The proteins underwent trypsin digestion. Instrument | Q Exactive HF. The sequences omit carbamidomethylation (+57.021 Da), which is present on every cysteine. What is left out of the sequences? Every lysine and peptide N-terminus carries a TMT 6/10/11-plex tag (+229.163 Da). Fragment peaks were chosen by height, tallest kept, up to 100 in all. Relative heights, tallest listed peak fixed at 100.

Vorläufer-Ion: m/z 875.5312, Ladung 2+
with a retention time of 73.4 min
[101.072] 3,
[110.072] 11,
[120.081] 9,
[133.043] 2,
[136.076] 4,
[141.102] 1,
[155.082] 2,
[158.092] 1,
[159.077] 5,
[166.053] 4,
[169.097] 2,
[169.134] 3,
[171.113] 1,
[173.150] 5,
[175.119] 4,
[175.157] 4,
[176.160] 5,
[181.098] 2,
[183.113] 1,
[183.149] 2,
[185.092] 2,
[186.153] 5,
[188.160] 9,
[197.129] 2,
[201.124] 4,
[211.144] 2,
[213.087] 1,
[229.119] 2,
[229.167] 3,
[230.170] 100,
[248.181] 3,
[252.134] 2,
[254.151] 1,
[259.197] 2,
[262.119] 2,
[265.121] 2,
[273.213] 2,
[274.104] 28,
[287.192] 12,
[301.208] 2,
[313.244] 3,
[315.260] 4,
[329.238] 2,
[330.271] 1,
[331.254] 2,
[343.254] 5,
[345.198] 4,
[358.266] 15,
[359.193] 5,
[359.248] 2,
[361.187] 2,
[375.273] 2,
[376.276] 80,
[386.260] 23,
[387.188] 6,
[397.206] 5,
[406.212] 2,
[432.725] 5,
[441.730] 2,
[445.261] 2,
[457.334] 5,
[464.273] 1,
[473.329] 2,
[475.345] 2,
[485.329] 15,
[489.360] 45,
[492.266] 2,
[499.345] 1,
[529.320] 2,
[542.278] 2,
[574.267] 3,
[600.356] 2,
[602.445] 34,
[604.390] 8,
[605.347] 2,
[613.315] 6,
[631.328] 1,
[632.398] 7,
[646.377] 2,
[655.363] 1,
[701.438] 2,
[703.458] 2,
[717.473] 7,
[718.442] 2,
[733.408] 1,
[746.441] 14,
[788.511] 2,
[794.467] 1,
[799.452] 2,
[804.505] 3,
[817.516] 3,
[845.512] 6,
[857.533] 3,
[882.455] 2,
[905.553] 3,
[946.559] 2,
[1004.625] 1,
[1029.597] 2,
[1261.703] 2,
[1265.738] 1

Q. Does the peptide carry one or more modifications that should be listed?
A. No, there is none to report.

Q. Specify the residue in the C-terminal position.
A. Lysine (K).

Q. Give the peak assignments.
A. 376.276 y1+ +K | 489.360 y2+ +L | 604.390 y3+ +D | 703.458 y4+ +V | 804.505 y5+ +T | 905.553 y6+ +T | 1004.625 y7+ +V | 1265.738 y9+ +FN | 287.192 b1+ +G | 386.260 b2+ +V | 485.329 b3+ +V | 632.398 b4+ +F | 746.441 b5+ +N | 845.512 b6+ +V | 946.559 b7+ +T | 1261.703 b10+ +TVD | 359.248 y1-NH3+ | 1029.597 b8-H2O+ | 259.197 a1+ | 358.266 a2+ | 457.334 a3+ | 718.442 a5+ | 817.516 a6+ | 183.113 int(VT-H2O) | 201.124 int(VT) | 229.119 int(DL) | 262.119 int(FN) | 361.187 int(VFN) | 120.081 imm(F) | 230.170 tag ion

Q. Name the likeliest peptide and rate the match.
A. GVVFNVTTVDLK 0.99

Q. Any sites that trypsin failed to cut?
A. Missed sites: 0.

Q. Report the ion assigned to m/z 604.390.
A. The signal at m/z 604.390 corresponds to y3+, namely the last 3 residues (DLK), charge 1+.